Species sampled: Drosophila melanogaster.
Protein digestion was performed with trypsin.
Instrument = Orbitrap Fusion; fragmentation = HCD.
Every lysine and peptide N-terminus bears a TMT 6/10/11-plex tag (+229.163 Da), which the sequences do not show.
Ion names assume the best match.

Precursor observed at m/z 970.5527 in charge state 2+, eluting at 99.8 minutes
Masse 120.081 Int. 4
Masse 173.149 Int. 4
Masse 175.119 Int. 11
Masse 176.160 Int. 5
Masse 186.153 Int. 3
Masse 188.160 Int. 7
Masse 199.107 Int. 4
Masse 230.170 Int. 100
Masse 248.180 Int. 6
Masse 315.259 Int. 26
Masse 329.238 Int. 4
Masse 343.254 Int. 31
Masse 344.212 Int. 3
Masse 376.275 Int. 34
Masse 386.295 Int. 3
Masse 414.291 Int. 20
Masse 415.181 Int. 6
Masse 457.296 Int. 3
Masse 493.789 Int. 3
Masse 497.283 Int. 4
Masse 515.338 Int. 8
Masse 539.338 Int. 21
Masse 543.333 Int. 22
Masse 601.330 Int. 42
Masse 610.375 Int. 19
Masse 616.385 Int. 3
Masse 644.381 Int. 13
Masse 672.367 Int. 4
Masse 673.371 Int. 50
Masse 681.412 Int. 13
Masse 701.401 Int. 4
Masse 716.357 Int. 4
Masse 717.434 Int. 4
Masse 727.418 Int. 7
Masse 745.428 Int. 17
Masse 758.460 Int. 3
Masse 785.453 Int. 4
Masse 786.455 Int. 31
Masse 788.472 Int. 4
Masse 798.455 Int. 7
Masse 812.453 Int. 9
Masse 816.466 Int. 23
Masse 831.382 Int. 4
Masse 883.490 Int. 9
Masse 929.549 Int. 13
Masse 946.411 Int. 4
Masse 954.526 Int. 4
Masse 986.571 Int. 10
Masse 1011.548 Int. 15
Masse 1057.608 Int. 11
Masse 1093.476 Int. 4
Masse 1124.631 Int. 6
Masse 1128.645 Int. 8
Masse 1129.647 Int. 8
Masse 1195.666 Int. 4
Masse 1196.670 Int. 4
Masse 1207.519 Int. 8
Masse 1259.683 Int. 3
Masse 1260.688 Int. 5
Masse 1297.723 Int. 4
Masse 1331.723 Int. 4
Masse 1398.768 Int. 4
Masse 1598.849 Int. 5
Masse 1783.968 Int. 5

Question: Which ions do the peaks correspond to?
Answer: 230.17 (tag ion); 315.26 (a(1)); 343.25 (b(1)); 376.28 (y(1)); 386.30 (a(2)); 414.29 (b(2)); 515.34 (a(3)); 539.34 (y(2)); 543.33 (b(3)); 610.38 (y(3)); 616.39 (a(4)); 644.38 (b(4)); 681.41 (y(4)); 717.43 (a(5)); 727.42 (b(5)-18); 745.43 (b(5)); 788.47 (a(6)); 798.46 (b(6)-18); 812.45 (y(5)); 816.47 (b(6)); 883.49 (y(6)); 929.55 (b(7)); 954.53 (y(7)); 986.57 (b(8)); 1011.55 (y(8)); 1057.61 (b(9)); 1124.63 (y(9)); 1128.65 (b(10)); 1129.65 (b(10) 13C); 1195.67 (y(10)); 1196.67 (y(10) 13C); 1259.68 (b(11)); 1260.69 (b(11) 13C)

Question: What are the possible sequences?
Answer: IAETTALGAAMAAYK
Probability correct: 99%

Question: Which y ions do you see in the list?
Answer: y1, y2, y3, y4, y5, y6, y7, y8, y9 and y10.